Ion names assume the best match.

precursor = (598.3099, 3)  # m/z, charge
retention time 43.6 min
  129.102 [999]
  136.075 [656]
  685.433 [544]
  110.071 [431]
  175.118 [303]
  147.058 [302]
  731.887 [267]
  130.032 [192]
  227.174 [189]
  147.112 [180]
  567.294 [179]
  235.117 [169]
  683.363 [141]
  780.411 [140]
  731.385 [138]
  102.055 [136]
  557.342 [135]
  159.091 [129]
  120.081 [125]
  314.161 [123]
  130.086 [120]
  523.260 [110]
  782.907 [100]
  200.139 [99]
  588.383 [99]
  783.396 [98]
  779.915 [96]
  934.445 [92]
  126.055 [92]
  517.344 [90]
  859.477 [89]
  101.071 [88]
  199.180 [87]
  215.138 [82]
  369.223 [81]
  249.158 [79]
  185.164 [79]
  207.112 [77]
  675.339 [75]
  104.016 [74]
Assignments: 102.055 [immonium E], 129.102 [y1-H2O], 130.086 [y1-NH3], 136.075 [immonium Y], 147.112 [y1], 200.139 [b2], 517.344 [y4], 588.383 [y5], 685.433 [y6], 859.477 [y7], 934.445 [b8]
Proposed sequence: AKAYLEEEC(pam)PATLRK
Estimated confidence: tentative, 40%
Lower-ranked matches: something else (tentative, 60%)
Neutral mass: 1791.908 Da

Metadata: The study covers Mycobacterium tuberculosis and Homo sapiens. Digestion: trypsin. The measurements used Q Exactive as the mass spectrometer and HCD for fragmentation.